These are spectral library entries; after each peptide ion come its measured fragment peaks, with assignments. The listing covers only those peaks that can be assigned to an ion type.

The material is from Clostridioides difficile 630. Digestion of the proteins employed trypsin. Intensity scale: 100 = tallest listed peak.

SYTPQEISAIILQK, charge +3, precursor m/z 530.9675
355.161	2	internal PQE
388.255	3	y3
456.209	1	internal TPQE
468.246	2	internal PQEI
501.340	14	y4
559.252	1	b5-H2O
562.838	1	y10-H2O++
597.396	1	y5-NH3
614.425	27	y5
668.436	1	y6-NH3
685.462	29	y6
688.295	32	b6-H2O
706.305	16	b6
754.484	3	y7-H2O
755.465	5	y7-NH3
772.495	100	y7
801.379	11	b7-H2O
885.580	13	y8
888.414	4	b8-H2O
959.449	21	b9-H2O
977.457	5	b9
1014.619	15	y9
1072.531	18	b10-H2O
1090.540	5	b10
1125.651	7	y10-NH3
1185.611	8	b11-H2O
1239.731	4	y11
1340.779	11	y12
Chance of being right: 0.99

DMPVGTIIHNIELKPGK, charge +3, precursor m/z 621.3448
301.185	4	y3
539.322	9	y15+++
542.366	7	y5
653.398	12	y6-H2O
671.409	13	y6
766.482	7	y7-H2O
784.492	16	y7
880.524	11	y8-H2O
898.535	35	y8
1017.581	17	y9-H2O
1035.595	61	y9
1148.677	32	y10
1261.764	14	y11
1362.810	4	y12
1401.822	40	y13-H2O
1419.832	97	y13
1500.892	9	y14-H2O
1518.902	25	y14
1597.942	28	y15-H2O
1615.953	100	y15
Chance of being right: 0.99

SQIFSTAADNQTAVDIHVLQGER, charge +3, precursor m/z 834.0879
329.181	2	b3
476.255	1	b4
489.241	4	y4
602.325	27	y5
701.394	22	y6
717.359	4	b7-H2O
838.451	59	y7
951.534	100	y8
1066.564	87	y9
1165.624	45	y10
1236.671	45	y11
1337.726	42	y12
1579.817	34	y14
1694.842	21	y15
1765.882	41	y16
1836.922	24	y17
1937.968	26	y18
2024.993	45	y19
2172.064	75	y20
2285.144	39	y21
Chance of being right: 0.99